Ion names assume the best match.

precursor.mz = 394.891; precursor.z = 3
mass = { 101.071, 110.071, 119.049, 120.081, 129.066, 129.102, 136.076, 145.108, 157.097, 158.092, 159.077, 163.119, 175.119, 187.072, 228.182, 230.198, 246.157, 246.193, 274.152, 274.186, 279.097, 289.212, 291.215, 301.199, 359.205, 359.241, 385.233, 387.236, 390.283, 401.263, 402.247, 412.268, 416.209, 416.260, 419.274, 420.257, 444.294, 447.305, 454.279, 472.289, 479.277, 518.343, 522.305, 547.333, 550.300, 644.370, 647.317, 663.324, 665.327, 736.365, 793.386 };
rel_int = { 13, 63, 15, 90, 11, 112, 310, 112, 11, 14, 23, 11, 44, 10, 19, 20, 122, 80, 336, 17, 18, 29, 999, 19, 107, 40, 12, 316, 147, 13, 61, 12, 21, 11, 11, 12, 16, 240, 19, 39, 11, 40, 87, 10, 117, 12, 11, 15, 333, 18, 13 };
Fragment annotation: 291.215 (y1+); 390.283 (y2+); 447.305 (y3+); 518.343 (y4+); 274.152 (b1+); 387.236 (b2+); 550.300 (b3+); 665.327 (b4+); 736.365 (b5+); 793.386 (b6+); 274.186 (y1-NH3+); 647.317 (b4-H2O+); 246.157 (a1+); 359.241 (a2+); 522.305 (a3+); 101.071 (int. AG-CO); 129.066 (int. AG); 129.102 (int. GV-CO); 157.097 (int. GV); 159.077 (int. DA-CO); 187.072 (int. DA); 279.097 (int. YD); 136.076 (imm Y); 145.108 (tag ion)
Top candidate: (itraq4)-ELYDAGVK(itraq4)
Assignment confidence: secure
Modified residues: an iTRAQ 4-plex tag on the N-terminus and an iTRAQ 4-plex tag on K8; Molecular formula: C48[13C]6H87N11[15N]2O16; Monoisotopic mass: 1181.6536 Da; Intensity explained: 81%; Bonds covered: 7 of 7; Protein: Annexin A2 (Anxa2, P07356); Protein positions: 197-204; Observed mass: 1181.651 Da

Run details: Sample species: Mus musculus. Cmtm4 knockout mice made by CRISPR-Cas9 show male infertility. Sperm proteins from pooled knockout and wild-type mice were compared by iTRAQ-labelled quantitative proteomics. Conditions of this sample: material: sperm; itraq mix: Cmtm4 knockout and wild type. Proteins were cut into peptides with trypsin. Measurements were performed with Q Exactive as the instrument.